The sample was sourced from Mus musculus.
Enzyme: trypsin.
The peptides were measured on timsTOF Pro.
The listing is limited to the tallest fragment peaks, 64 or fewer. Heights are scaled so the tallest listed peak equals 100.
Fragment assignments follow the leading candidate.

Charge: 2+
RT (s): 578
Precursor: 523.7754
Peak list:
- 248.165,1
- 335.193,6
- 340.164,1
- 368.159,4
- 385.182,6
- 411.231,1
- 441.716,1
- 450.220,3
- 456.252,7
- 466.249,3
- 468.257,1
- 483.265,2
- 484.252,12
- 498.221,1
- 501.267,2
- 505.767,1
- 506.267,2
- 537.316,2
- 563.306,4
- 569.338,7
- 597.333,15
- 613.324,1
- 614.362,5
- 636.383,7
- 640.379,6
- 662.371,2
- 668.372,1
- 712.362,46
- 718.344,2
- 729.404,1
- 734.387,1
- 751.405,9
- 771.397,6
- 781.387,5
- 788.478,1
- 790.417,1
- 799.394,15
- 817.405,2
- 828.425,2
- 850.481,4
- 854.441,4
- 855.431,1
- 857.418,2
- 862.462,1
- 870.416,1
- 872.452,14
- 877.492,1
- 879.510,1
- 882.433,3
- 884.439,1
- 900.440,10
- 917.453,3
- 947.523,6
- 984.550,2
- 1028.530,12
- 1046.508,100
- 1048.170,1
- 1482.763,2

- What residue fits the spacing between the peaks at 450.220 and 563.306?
  The interval measures 113.086 and matches leucine or isoleucine (L/I), residue mass 113.084.

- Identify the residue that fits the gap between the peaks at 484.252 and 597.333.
  The interval measures 113.081 and matches leucine or isoleucine (L/I), residue mass 113.084.

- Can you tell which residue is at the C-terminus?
  Lysine (K).

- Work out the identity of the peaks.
  248.165: y2
335.193: y3
368.159: b3-NH3
385.182: b3
441.716: b8-H2O++
450.220: y4
484.252: b4
563.306: y5
569.338: a5
597.333: b5
662.371: y6
712.362: b6
771.397: a7
781.387: b7-H2O
799.394: b7
862.462: y8
872.452: a8
882.433: b8-H2O
900.440: b8

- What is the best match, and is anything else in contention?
  1. [Formyl]-RAEVLDSTK - 0.85